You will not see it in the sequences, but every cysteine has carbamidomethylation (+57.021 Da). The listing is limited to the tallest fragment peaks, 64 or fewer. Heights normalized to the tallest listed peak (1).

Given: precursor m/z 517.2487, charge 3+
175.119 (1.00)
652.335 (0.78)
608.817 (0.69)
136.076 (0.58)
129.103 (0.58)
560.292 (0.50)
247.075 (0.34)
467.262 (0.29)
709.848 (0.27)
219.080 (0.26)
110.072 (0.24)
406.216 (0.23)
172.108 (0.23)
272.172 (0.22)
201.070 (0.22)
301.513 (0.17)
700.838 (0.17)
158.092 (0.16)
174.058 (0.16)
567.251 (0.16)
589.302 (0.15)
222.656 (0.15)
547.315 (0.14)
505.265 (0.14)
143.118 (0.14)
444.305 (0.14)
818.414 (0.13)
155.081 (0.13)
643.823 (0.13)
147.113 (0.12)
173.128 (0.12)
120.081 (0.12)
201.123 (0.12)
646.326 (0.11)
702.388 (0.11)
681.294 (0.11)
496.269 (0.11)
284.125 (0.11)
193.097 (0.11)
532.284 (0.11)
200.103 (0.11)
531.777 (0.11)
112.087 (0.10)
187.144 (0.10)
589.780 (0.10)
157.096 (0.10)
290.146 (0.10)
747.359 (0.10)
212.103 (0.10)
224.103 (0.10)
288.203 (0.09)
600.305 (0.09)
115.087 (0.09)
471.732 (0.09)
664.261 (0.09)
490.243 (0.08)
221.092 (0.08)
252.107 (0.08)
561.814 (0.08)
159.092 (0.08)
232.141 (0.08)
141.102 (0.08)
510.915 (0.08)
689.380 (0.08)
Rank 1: MDSPGESTATELRR (near certain, 99%)
Modifications: none; Elemental formula: C61H104N20O25S; Calculated mass: 1548.7202 Da; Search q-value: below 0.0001; Precursor neutral mass: 1548.724 Da
Annotated peaks: imm R-NH3 = 112.087, internal PG = 155.081, y1-NH3 = 158.092, y1 = 175.119, a2 = 219.080, y3^2 = 222.656, b2 = 247.075, internal PGE = 284.125, y11^3 = 406.216, y3 = 444.305, y8^2 = 467.262, y9^2 = 531.777, y9^2+i = 532.284, y10^2 = 560.292, y11-NH3^2 = 600.305, y11^2 = 608.817, y12-NH3^2 = 643.823, y12^2 = 652.335, y13-H2O^2 = 700.838, y13^2 = 709.848

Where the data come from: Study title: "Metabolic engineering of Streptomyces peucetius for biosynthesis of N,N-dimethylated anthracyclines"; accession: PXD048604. The sample was taken from Streptomyces peucetius subsp. caesius. Protein cleavage by trypsin. The instrument in this experiment was Q Exactive HF; ions were fragmented by HCD.